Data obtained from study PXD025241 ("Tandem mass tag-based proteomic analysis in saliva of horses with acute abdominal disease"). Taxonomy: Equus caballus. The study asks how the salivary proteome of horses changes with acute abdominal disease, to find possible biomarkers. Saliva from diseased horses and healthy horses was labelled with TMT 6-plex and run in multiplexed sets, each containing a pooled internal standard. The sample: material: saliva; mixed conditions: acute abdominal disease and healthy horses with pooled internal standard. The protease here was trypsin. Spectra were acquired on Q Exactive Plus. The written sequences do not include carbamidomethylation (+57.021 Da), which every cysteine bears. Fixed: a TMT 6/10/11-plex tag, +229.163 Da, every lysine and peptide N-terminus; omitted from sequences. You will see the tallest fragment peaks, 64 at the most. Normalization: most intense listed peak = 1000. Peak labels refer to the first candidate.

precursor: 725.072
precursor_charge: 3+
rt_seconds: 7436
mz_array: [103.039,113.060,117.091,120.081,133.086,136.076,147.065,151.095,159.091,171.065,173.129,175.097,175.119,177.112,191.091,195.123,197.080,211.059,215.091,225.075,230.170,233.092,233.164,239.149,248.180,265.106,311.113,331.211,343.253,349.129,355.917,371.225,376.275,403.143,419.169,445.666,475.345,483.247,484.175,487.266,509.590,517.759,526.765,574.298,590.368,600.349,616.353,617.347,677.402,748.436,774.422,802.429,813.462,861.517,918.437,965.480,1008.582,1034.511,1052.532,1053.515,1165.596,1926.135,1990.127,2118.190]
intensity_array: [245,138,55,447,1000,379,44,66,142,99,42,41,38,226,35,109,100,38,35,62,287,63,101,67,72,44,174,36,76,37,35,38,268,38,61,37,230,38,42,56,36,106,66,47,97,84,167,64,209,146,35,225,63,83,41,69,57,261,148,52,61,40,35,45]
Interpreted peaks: immonium F (120.08); immonium Y (136.08); immonium W (159.09); tag ion (230.17); b1 (343.25); y1 (376.28); y2 (475.35); y3 (590.37); b4 (616.35); y4 (677.40); y5 (748.44); b5 (802.43); y6 (861.52); b6 (965.48); y7 (1008.58); b7-H2O (1034.51); b7 (1052.53); b8 (1165.60)
Possible sequences:
- ISGEWYSIFLASDVK, probability 0.99
Mods: only the fixed ones
Elemental formula: C97[13C]8H159N19[15N]2O28
Share of listed intensity explained: 45%
Bond coverage: 12 of 14